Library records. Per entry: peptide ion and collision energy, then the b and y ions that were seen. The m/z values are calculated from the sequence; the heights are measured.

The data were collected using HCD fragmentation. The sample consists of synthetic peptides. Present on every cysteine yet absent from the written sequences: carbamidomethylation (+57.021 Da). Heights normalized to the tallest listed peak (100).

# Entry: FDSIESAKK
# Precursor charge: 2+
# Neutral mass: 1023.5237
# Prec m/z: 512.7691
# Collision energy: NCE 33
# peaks
147.113   20 [y(1)+]
263.103   59 [b(2)+]
275.208   20 [y(2)+]
338.205   1 [y(6)++]
346.245   10 [y(3)+]
350.135   22 [b(3)+]
381.721   10 [y(7)++]
433.277   33 [y(4)+]
439.235   8 [y(8)++]
562.320   61 [y(5)+]
675.404   23 [y(6)+]
762.436   100 [y(7)+]
877.463   67 [y(8)+]
$$$$

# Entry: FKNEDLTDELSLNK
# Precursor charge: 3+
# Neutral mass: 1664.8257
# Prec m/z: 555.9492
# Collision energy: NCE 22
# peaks
147.113   8 [y(1)+]
231.140   1 [y(4)++]
261.156   17 [y(2)+]
276.171   9 [b(2)+]
287.682   11 [y(5)++]
317.645   10 [b(5)++]
374.187   19 [b(6)++]
374.240   17 [y(3)+]
390.214   2 [b(3)+]
409.716   20 [y(7)++]
424.711   42 [b(7)++]
460.240   39 [y(8)++]
461.272   100 [y(4)+]
482.225   44 [b(8)++]
516.782   5 [y(9)++]
519.256   6 [b(4)+]
546.746   48 [b(9)++]
574.356   70 [y(5)+]
603.288   22 [b(10)++]
634.283   29 [b(5)+]
646.804   8 [b(11)++]
695.838   2 [y(12)++]
703.398   39 [y(6)+]
747.367   45 [b(6)+]
759.886   5 [y(13)++]
760.367   7 [b(13)++]
818.425   85 [y(7)+]
848.415   20 [b(7)+]
919.473   30 [y(8)+]
963.442   13 [b(8)+]
1032.557   1 [y(9)+]
1092.484   21 [b(9)+]
1205.568   1 [b(10)+]
$$$$

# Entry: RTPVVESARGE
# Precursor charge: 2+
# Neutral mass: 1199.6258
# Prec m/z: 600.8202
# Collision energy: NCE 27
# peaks
148.060   22 [y(1)+]
205.082   15 [y(2)+]
258.156   31 [b(2)+]
454.277   9 [b(4)+]
472.246   20 [y(9)++]
498.783   100 [b(9)++]
519.252   59 [y(5)+]
527.294   52 [b(10)++]
553.346   19 [b(5)+]
648.295   11 [y(6)+]
682.388   64 [b(6)+]
769.420   11 [b(7)+]
840.457   15 [b(8)+]
943.484   59 [y(9)+]
1044.532   60 [y(10)+]
$$$$

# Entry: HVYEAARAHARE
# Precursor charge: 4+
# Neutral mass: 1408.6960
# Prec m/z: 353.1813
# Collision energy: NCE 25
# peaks
237.135   21 [b(2)+]
256.632   1 [y(4)++]
294.495   16 [y(8)+++]
304.162   2 [y(2)+]
345.842   5 [b(9)+++]
370.202   5 [y(6)++]
375.199   23 [y(3)+]
391.863   4 [y(10)+++]
400.198   32 [b(3)+]
405.720   60 [y(7)++]
414.212   5 [b(7)++]
424.886   1 [y(11)+++]
441.239   100 [y(8)++]
449.730   6 [b(8)++]
505.760   33 [y(9)++]
512.258   2 [y(4)+]
529.241   16 [b(4)+]
583.295   2 [y(5)+]
587.292   16 [y(10)++]
$$$$

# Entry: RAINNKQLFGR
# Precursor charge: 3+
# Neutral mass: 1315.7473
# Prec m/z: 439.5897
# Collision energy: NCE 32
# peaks
175.119   18 [y(1)+]
190.108   1 [y(3)++]
228.146   12 [b(2)+]
232.140   13 [y(2)+]
341.230   28 [b(3)+]
349.209   5 [b(6)++]
374.727   2 [y(6)++]
379.209   46 [y(3)+]
413.238   16 [b(7)++]
455.272   41 [b(4)+]
469.780   3 [b(8)++]
492.293   100 [y(4)+]
543.314   2 [b(9)++]
569.315   46 [b(5)+]
620.352   74 [y(5)+]
697.410   29 [b(6)+]
748.446   5 [y(6)+]
825.469   1 [b(7)+]
862.489   1 [y(7)+]
$$$$

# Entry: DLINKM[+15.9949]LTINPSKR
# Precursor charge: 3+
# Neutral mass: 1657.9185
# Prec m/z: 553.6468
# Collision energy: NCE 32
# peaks
175.119   13 [y(1)+]
229.118   45 [b(2)+]
244.153   26 [y(4)++]
301.174   13 [y(5)++]
303.214   2 [y(2)+]
342.202   8 [b(3)+]
357.716   5 [y(6)++]
366.191   4 [b(6)++]
390.246   7 [y(3)+]
408.240   3 [y(7)++]
422.733   2 [b(7)++]
456.245   3 [b(4)+]
473.257   17 [b(8)++]
487.299   100 [y(4)+]
529.799   1 [b(9)++]
538.300   6 [y(9)++]
601.342   85 [y(5)+]
602.348   36 [y(10)++]
659.369   38 [y(11)++]
714.426   38 [y(6)+]
715.911   34 [y(12)++]
731.376   13 [b(6)+]
815.473   18 [y(7)+]
844.460   9 [b(7)+]
928.557   13 [y(8)+]
945.507   13 [b(8)+]
1058.591   4 [b(9)+]
1075.593   5 [y(9)+]
$$$$

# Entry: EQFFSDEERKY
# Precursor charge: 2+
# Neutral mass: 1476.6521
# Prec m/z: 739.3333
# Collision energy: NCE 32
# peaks
182.081   3 [y(1)+]
258.108   50 [b(2)+]
310.176   4 [y(2)+]
405.177   14 [b(3)+]
463.714   5 [y(7)++]
466.277   15 [y(3)+]
537.249   10 [y(8)++]
595.320   17 [y(4)+]
610.783   13 [y(9)++]
648.796   3 [b(10)++]
674.812   2 [y(10)++]
724.362   31 [y(5)+]
839.389   27 [y(6)+]
926.421   100 [y(7)+]
1073.490   63 [y(8)+]
1220.558   48 [y(9)+]
$$$$

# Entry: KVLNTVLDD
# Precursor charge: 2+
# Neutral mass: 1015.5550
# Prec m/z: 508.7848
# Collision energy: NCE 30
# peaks
134.045   46 [y(1)+]
228.171   4 [b(2)+]
249.072   100 [y(2)+]
278.676   2 [b(5)++]
341.255   13 [b(3)+]
362.156   22 [y(3)+]
455.298   5 [b(4)+]
461.224   2 [y(4)+]
556.345   38 [b(5)+]
655.414   59 [b(6)+]
768.498   34 [b(7)+]
883.525   18 [b(8)+]
$$$$

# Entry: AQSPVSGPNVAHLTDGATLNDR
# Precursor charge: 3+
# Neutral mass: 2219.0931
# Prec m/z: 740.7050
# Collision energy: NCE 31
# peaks
175.119   25 [y(1)+]
200.103   77 [b(2)+]
287.135   35 [b(3)+]
404.189   9 [y(3)+]
517.273   5 [y(4)+]
606.802   9 [y(11)++]
618.321   8 [y(5)+]
642.321   4 [y(12)++]
689.358   5 [y(6)+]
746.379   44 [y(7)+]
797.403   25 [y(15)++]
825.913   44 [y(16)++]
861.406   22 [y(8)+]
869.429   100 [y(17)++]
918.964   21 [y(18)++]
962.454   51 [y(9)+]
967.490   79 [y(19)++]
1011.006   65 [y(20)++]
1075.538   31 [y(10)+]
1212.597   35 [y(11)+]
1283.634   34 [y(12)+]
$$$$

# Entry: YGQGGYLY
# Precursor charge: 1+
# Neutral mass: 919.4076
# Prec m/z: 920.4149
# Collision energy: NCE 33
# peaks
182.081   21 [y(1)+]
221.092   97 [b(2)+]
295.165   100 [y(2)+]
349.151   97 [b(3)+]
406.172   79 [b(4)+]
463.194   59 [b(5)+]
626.257   47 [b(6)+]
739.341   24 [b(7)+]
$$$$

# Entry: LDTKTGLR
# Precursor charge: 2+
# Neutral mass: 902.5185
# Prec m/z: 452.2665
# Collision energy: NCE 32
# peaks
175.119   12 [y(1)+]
229.118   25 [b(2)+]
287.687   13 [y(5)++]
330.166   3 [b(3)+]
338.211   68 [y(6)++]
345.224   19 [y(3)+]
395.725   44 [y(7)++]
446.272   100 [y(4)+]
559.309   2 [b(5)+]
574.367   28 [y(5)+]
675.415   47 [y(6)+]
790.442   29 [y(7)+]
$$$$